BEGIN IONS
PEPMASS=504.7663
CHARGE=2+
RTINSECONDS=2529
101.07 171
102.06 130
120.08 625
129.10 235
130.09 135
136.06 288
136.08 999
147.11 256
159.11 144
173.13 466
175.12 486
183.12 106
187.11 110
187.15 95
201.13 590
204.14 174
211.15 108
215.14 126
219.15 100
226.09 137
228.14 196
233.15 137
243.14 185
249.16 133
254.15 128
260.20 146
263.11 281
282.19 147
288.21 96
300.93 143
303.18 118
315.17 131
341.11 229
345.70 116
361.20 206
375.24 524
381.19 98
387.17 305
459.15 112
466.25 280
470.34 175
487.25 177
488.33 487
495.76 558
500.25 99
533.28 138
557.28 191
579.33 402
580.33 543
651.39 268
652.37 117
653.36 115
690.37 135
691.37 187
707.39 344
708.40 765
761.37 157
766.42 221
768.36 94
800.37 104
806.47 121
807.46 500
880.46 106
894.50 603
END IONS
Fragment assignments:
y1 175.12
y2 288.21
y3 375.24
y4 488.33
y5 651.39
y6 766.42
y7 880.46
b2-NH3 226.09
b3-NH3 341.11
a1 101.07
p-H2O++ 495.76
imm. Y 136.08
Peptide call: QNDYLSLR (firm)
Chemical formula: C43H69N13O15 | Theoretical neutral mass: 1007.5036 Da | Precursor mass error: +14.3 ppm | Measured neutral mass: 1007.518 Da | Residues the ladder does not order: none
Probably co-isolated: ISVQLYQR, 2+, precursor 503.79. Ions: b2 201.13, y2 303.18, y3 466.25, y4 579.33, y5 707.39, y6 806.47

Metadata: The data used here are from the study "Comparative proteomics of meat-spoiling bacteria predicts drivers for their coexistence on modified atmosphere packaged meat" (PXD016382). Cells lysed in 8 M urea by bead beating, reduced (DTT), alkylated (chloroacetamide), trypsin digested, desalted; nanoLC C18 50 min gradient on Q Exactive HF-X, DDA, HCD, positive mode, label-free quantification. Sample conditions: material: bacterial cells; medium: meat simulation medium; time: exponential growth phase. Digestion was done with trypsin. Run on Q Exactive HF-X, fragmented with HCD.